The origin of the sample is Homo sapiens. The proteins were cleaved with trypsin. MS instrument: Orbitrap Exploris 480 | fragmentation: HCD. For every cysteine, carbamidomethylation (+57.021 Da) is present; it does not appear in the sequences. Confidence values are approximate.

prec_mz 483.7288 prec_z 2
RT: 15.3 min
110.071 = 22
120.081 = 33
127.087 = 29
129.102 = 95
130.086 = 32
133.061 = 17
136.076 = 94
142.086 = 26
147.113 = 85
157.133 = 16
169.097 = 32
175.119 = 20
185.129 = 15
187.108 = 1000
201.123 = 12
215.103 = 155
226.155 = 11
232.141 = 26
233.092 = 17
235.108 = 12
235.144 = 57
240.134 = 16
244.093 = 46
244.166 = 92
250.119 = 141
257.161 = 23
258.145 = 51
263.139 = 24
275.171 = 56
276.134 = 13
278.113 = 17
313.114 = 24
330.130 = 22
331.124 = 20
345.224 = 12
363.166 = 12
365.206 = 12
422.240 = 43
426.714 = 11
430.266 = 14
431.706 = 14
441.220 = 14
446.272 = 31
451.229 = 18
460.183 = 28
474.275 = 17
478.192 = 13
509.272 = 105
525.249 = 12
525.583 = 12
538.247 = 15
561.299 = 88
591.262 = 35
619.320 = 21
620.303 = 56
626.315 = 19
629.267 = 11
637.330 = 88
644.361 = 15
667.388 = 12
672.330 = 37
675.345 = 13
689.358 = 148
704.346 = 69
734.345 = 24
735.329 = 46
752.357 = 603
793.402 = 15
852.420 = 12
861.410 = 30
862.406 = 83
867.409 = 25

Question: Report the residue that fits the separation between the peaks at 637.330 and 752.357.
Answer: The observed gap, 115.027, agrees with the residue mass of aspartate (D), 115.027.

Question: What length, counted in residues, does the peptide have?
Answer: Residues: 8.

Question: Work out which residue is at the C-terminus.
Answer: K, that is, lysine.

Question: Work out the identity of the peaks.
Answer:
147.113 y_1+ +K
275.171 y_2+ +Q
422.240 y_3+ +F
509.272 y_4+ +S
637.330 y_5+ +Q
752.357 y_6+ +D
215.103 b_2+ +DV
330.130 b_3+ +D
129.102 y_1-H2O+
130.086 y_1-NH3+
257.161 y_2-H2O+
258.145 y_2-NH3+
619.320 y_5-H2O+
620.303 y_5-NH3+
734.345 y_6-H2O+
735.329 y_6-NH3+
187.108 a_2+
235.108 internal SF
244.093 internal DQ
276.134 internal FQ
313.114 internal DQS-H2O
331.124 internal DQS
363.166 internal QSF
478.192 internal DQSF
120.081 imm. F

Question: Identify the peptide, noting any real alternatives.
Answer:
1. DVDQSFQK: almost certain

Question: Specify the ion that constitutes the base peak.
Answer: The peak at m/z 187.108 is a_2+: the first 2 residues (DV), charge 1+, minus CO.